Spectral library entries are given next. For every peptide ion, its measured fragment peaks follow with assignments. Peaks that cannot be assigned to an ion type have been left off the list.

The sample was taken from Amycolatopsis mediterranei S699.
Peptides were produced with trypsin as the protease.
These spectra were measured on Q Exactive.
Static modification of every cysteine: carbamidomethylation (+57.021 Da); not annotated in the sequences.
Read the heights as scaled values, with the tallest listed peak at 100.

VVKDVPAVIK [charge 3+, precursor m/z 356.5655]
84.08 46 immonium K-NH3
86.10 100 immonium L/I
129.10 65 y1-H2O
130.09 23 y1-NH3
147.11 52 y1
171.15 33 a2
199.14 11 b2
242.19 7 y2-H2O
260.20 38 y2
264.18 40 y5++
268.16 54 int VPA
343.20 22 int VKD
359.26 18 y3
381.25 7 int PAVI
414.27 21 a4
424.25 7 b4-H2O
430.30 35 y4
435.27 9 y8++
442.26 25 b4
513.34 7 a5
527.35 29 y5
541.34 18 b5
709.42 6 b7
741.45 14 y7
Assignment confidence: almost certain